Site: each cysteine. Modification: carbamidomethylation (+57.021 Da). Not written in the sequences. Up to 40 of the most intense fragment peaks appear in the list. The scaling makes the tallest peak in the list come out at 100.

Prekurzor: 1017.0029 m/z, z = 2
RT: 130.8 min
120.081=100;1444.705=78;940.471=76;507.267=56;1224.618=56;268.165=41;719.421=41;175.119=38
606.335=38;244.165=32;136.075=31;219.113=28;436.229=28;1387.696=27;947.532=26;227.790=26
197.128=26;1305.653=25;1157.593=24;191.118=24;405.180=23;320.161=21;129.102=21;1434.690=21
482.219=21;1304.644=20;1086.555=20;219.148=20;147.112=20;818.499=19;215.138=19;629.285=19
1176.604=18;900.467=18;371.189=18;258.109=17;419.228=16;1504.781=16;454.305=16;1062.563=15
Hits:
  AFADALGYGNLPLTFFCR - very high
PTMs: only the fixed ones
Formula: C95H137N23O25S
Bonds covered: 9 of 17
Protein: SH3 domain-binding protein 4 (Sh3bp4, Q921I6)
Residues: 770-787
Taxon: Mus musculus
Precursor neutral mass: 2031.991 Da
Order taken from the database: A1-F2, A3-D4, A5-L6, G9-L11, P12-T14, F16-C17
Fragment matches: immonium F (120.08) | immonium Y (136.08) | y1 (175.12) | a2 (191.12) | int LT-H2O (197.13) | int LT (215.14) | b2 (219.11) | int ADA (258.11) | b4 (405.18) | y3 (482.22) | y4 (629.29) | y7 (940.47) | y10 (1224.62) | y11 (1387.70) | y12 (1444.71)

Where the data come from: Sample source (organism): Mus musculus. Cleavage enzyme: trypsin. Mass spectrometer Orbitrap Exploris 480, fragmentation HCD.